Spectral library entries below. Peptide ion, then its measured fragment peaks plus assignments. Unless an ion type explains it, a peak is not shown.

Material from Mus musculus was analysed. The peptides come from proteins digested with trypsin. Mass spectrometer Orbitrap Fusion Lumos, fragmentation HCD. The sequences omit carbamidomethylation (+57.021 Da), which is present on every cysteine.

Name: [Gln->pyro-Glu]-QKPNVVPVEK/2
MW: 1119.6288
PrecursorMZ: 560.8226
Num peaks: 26
129.102 649 y1-H2O
130.086 161 y1-NH3
147.113 343 y1
197.129 64 internal-VP
212.103 207 internal-PN
222.124 92 b2-H2O
240.134 561 b2
258.145 205 y2-H2O
276.156 222 y2
311.172 238 internal-PNV
326.171 117 internal-PVE
337.187 69 b3
410.240 166 internal-PNVV
434.204 89 b4-NH3
441.258 729 y8^2+
472.277 999 y4
522.304 75 a5
550.299 189 b5
571.345 421 y5
621.372 76 a6
649.367 314 b6
670.414 173 y6
784.456 235 y7
845.488 139 b8
881.510 549 y8
974.532 58 b9
Conf.: very high, 99%

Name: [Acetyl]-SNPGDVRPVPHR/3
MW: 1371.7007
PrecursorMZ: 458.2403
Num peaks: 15
110.071 120 Imm-H
130.050 69 b1
175.119 246 y1
226.082 109 b2-H2O
254.161 57 internal-RP
270.108 59 internal-PGD
377.212 387 y10^3+
409.231 85 y3
430.764 730 y7^2+
488.279 102 y8^2+
516.788 316 y9^2+
556.803 58 y10-NH3^2+
565.314 999 y10^2+
605.351 107 y5
622.336 82 y11^2+
Conf.: very high, 99%